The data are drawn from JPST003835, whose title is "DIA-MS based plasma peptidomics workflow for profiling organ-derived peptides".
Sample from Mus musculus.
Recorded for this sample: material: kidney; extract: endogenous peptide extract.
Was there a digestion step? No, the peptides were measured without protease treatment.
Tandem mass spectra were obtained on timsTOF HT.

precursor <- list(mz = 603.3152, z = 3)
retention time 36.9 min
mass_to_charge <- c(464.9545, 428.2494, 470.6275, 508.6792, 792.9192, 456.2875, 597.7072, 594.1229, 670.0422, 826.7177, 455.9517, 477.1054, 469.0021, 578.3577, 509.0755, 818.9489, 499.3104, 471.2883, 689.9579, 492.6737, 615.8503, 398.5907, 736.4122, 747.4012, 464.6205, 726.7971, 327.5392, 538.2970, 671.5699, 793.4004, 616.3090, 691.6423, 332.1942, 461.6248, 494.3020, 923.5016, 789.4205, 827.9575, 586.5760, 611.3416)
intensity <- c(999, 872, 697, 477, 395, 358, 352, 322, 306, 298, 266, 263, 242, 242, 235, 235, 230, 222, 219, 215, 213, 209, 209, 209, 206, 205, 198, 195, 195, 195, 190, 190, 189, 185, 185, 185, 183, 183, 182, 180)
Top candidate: SSQLAFLLYNDQPPKS
Posterior probability: 60%
Next best: another sequence or form (40%)
Identified fragments: {"y4": 428.2494, "b7": 747.4012, "y5-H2O": 538.2970, "b6-H2O": 616.3090}